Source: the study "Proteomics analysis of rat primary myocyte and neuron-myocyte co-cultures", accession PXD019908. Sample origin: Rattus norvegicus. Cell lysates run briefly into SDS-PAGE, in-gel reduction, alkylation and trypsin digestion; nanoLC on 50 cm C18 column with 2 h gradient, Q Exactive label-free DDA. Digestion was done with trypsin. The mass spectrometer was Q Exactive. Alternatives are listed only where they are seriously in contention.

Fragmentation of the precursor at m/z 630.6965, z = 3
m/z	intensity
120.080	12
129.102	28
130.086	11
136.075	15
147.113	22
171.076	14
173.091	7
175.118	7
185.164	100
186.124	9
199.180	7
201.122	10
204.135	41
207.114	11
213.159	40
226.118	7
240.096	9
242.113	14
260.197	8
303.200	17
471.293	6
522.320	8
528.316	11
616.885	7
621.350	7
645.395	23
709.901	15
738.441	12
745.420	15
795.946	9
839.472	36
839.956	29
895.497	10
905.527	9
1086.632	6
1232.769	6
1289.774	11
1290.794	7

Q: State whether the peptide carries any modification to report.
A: Negative.

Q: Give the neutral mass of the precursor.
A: M = (m/z − 1.00728) × 3 = 1889.068 Da.

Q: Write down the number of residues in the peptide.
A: A total of 19 residues.

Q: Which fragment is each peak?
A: 129.102 y1-H2O | 130.086 y1-NH3 | 147.113 y1 | 173.091 internal-TA | 185.164 a2 | 186.124 y2-H2O | 201.122 internal-LS | 204.135 y2 | 213.159 b2 | 226.118 internal-PQ | 303.200 y3 | 471.293 y5 | 528.316 y6 | 616.885 y12++ | 645.395 y13++ | 709.901 y14++ | 738.441 y8 | 745.420 y15++ | 795.946 y16++ | 839.472 y17++ | 1232.769 y12 | 1289.774 y13

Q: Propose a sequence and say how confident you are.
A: VLSTAEGPQLRPLGPAVGK
Estimated confidence: firm, 99%